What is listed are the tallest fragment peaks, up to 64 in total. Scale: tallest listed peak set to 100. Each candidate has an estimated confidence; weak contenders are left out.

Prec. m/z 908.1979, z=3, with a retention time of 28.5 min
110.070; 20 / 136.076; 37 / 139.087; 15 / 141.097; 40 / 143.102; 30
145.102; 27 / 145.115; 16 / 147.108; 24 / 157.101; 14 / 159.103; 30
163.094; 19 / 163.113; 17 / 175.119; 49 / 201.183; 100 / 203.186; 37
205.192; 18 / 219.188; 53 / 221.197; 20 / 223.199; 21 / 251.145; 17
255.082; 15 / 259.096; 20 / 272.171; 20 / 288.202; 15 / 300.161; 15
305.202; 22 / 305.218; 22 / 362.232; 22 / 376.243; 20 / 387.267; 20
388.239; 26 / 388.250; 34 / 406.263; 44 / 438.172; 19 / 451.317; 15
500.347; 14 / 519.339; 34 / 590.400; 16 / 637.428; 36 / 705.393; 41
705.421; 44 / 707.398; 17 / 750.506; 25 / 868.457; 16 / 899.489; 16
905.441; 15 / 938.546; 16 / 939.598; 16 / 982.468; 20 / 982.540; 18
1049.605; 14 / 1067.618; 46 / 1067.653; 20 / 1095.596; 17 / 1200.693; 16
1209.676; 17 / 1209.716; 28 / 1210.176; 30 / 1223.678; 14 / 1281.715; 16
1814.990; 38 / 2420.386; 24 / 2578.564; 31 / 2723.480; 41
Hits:
1. (itraq8)-TLADYNIQK(itraq8)ESTLHLVLR, probability 99%
PTMs: an iTRAQ 8-plex tag on the N-terminus and an iTRAQ 8-plex tag on K9
Chemical formula: C108[13C]14H204N32[15N]2O35
Matched intensity: 28%
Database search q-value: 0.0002
Measured neutral mass: 2721.572 Da
Residues whose order the peaks leave open: A3-D4, N6-I7, E10-T12, L13-H14
Fragment assignments: 175.119: y1; 288.202: y2; 387.267: y3; 500.347: y4; 750.506: y6; 1067.618: y9; 406.263: b1; 519.339: b2; 705.421: b4; 868.457: b5; 1095.596: b7; 1223.678: b8; 1049.605: y9-H2O; 1209.676: b16-NH3^2; 110.070: imm(H); 136.076: imm(Y); 1210.176: b16-NH3^2+i

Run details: The sample derives from Arachis hypogaea. Recorded for this sample: run type: fraction series; material: shell; extract: high-pH reversed-phase peptide fraction; itraq channels: mixed treatment conditions. The sample was digested using trypsin. The mass spectrometer was TripleTOF 5600.